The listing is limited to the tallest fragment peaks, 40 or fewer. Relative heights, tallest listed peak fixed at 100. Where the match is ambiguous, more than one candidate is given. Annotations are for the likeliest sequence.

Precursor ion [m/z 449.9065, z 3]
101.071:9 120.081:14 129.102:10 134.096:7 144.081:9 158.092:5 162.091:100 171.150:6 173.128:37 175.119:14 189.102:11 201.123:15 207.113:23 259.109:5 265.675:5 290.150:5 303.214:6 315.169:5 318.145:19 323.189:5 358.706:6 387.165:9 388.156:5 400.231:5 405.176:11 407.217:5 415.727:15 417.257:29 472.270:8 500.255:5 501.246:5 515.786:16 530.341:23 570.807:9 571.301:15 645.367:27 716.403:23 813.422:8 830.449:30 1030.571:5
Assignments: a1 162.09, int(SL-CO) 173.13, y7 830.45, y3 417.26, y5 645.37, y6 716.40, y4 530.34, b2 318.15, y9++ 515.79, int(SL) 201.12, y7++ 415.73, y10-NH3++ 571.30, imm F 120.08, y1 175.12, b3 405.18, b3-H2O 387.17, imm Q 101.07, y10-H2O++ 570.81, y7-NH3 813.42, y8++ 472.27, y2 303.21, y6++ 358.71, y4++ 265.68, y7-NH3++ 407.22, b4-H2O 500.26, a2 290.15, y3-NH3 400.23, y5++ 323.19, y9 1030.57, y1-NH3 158.09, int(SLN) 315.17
Assignment: (+42.01)-FQSLNADINKR, 0.99
Elemental formula: C58H94N18O19 | Precursor mass error: +2.5 ppm | Matched intensity: 86% | Bond coverage: 9 of 10 | Taxon: Homo sapiens | Precursor neutral mass: 1346.698 Da | Residues whose order the peaks leave open: F1-Q2

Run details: The specimen is from Homo sapiens. The peptides result from digestion with trypsin. Which fragmentation method? HCD.